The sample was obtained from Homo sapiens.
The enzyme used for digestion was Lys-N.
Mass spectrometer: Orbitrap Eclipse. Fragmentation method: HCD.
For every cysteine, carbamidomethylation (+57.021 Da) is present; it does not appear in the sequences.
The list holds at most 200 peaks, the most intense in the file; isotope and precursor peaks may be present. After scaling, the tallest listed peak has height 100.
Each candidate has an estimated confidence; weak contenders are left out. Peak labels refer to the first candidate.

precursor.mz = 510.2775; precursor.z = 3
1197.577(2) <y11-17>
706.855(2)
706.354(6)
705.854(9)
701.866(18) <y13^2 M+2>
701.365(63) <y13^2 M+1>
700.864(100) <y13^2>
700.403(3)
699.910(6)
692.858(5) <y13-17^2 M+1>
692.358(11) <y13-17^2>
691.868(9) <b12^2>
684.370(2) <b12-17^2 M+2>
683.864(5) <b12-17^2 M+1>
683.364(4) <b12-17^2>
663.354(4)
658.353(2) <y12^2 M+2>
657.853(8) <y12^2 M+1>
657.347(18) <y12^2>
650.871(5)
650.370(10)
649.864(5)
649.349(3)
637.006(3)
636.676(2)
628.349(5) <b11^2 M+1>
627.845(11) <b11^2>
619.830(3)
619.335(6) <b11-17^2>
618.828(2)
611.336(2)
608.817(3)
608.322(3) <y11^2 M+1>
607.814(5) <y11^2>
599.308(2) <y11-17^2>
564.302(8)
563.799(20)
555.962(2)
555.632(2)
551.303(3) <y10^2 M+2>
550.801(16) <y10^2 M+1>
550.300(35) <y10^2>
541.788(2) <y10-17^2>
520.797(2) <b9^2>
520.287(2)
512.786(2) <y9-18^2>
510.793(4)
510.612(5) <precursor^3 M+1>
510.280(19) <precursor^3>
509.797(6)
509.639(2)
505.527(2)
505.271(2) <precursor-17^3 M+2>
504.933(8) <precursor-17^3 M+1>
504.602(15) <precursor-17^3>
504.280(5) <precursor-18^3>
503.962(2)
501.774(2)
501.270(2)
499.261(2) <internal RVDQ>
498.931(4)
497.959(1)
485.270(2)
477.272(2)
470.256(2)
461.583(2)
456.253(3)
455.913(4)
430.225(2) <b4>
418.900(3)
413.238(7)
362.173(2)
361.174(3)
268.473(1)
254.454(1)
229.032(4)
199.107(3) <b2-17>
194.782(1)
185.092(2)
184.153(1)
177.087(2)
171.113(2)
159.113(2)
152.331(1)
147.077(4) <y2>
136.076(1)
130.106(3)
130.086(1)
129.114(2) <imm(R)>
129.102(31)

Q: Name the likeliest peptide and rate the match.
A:
  KSVDGRQIRVDQAG 99%

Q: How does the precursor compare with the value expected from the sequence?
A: Since the calculated m/z is 510.2779, the error works out to -0.7 ppm.

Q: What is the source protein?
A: Cold-inducible RNA-binding protein (CIRBP, Q14011), residues 70 to 83.